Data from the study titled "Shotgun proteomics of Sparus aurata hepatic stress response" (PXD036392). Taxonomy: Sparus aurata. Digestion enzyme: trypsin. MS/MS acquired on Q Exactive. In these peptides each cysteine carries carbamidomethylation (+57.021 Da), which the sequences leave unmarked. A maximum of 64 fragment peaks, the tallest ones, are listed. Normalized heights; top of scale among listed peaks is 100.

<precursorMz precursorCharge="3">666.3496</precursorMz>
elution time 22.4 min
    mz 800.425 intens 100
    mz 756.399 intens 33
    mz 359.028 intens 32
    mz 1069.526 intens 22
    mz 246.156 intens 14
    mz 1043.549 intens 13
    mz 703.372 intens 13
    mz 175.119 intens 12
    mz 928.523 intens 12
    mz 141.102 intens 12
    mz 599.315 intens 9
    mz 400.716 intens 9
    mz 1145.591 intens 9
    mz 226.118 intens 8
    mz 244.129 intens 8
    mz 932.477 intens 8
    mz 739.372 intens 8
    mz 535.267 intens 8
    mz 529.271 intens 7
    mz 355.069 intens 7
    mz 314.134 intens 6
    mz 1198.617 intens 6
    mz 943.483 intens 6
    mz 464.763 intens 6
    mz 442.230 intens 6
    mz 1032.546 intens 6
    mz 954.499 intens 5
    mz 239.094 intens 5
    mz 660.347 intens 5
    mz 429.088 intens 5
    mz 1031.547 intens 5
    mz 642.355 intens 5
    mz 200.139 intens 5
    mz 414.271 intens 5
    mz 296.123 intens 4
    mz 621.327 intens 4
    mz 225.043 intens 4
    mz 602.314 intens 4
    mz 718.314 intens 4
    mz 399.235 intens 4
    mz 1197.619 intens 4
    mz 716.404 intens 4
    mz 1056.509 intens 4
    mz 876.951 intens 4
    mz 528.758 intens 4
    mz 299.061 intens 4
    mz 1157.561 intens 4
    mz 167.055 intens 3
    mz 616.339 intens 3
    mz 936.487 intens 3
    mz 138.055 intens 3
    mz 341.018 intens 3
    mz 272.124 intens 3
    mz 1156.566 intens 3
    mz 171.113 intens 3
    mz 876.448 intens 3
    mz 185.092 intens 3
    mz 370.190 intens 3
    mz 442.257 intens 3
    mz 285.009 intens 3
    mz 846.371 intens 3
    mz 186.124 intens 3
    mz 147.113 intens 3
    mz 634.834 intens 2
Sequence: KREDINPTDKPSIQEAR
Confidence in the match: 99%
Mods: none
Chemical formula: C83H141N27O30
Calculated mass: 1996.0338 Da
Cleavages seen: 10 of 16
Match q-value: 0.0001
Species: Sparus aurata
Measured neutral mass: 1996.027 Da
Fragment matches: y1 175.119, y2 246.156, y5 616.339, y6 703.372, y7 800.425, y7++ 400.716, y8 928.523, y8++ 464.763, y9 1043.549, y11++ 621.327, b4 529.271, b5 642.355, b6 756.399, b8 954.499, b9 1069.526, b9++ 535.267, b10 1197.619, b10++ 599.315, b15++ 876.448, b6-NH3 739.372, b6-NH3++ 370.190, b8-H2O 936.487, prec-H2O+++ 660.347, internal-PS 185.092, internal-DK 244.129, internal-PTD-H2O 296.123, internal-PTD 314.134, internal-PTDK 442.230, b15++ M+1 876.951